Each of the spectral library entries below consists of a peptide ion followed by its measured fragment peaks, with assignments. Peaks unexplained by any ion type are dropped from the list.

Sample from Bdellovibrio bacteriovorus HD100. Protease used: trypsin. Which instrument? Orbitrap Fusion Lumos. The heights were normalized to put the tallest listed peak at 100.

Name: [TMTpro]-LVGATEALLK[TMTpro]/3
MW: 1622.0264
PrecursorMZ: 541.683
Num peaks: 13
305.214 16 tag ion
418.300 31 b1
451.320 100 y1
517.364 27 b2
564.403 71 y2
574.389 26 b3
645.425 43 b4
677.487 14 y3
728.461 39 b5-H2O
746.475 18 b5
857.509 5 b6-H2O
875.517 20 b6
946.552 24 b7
How sure: 99%

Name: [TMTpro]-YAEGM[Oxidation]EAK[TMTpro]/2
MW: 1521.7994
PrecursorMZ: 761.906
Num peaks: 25
305.214 6 tag ion
440.283 9 a1
451.319 10 y1
468.277 14 b1
522.357 8 y2
539.314 8 b2
640.362 2 a3
651.399 5 y3
668.357 10 b3
725.379 4 b4
729.907 100 parent-CH4SO^2+
734.437 2 y4-CH4SO
752.895 1 parent-H2O^2+
791.457 9 y5-CH4SO
808.416 3 b5-CH4SO
855.454 3 y5
872.410 1 b5
920.500 5 y6-CH4SO
937.457 7 b6-CH4SO
984.499 2 y6
991.537 9 y7-CH4SO
1001.454 2 b6
1008.495 5 b7-CH4SO
1055.536 3 y7
1072.495 2 b7
How sure: 99%

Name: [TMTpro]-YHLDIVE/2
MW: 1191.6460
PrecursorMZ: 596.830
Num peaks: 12
110.071 6 imm. H
229.118 2 y2-H2O
247.128 2 y2
305.214 3 tag ion
366.176 2 int. HLD
417.227 100 b4^2+
440.283 2 a1
468.277 11 b1
473.769 4 b5^2+
577.342 2 a2
605.336 12 b2
833.447 7 b4
How sure: 90%

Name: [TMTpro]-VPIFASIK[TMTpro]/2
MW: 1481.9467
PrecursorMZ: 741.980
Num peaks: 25
211.144 4 int. PI
305.214 20 tag ion
358.212 4 int. PIF
376.287 41 a1
404.282 100 b1
429.248 4 int. PIFA
451.319 33 y1
501.334 2 b2
516.280 4 int. PIFAS
564.403 11 y2
586.423 3 a3
614.418 9 b3
651.434 20 y3
722.472 16 y4
733.492 1 a4
761.487 5 b4
832.525 5 b5
869.540 19 y5
901.543 2 b6-H2O
919.550 7 b6
982.623 2 y6
1014.627 2 b7-H2O
1032.637 3 b7
1061.666 3 y7-H2O
1079.676 62 y7
How sure: 99%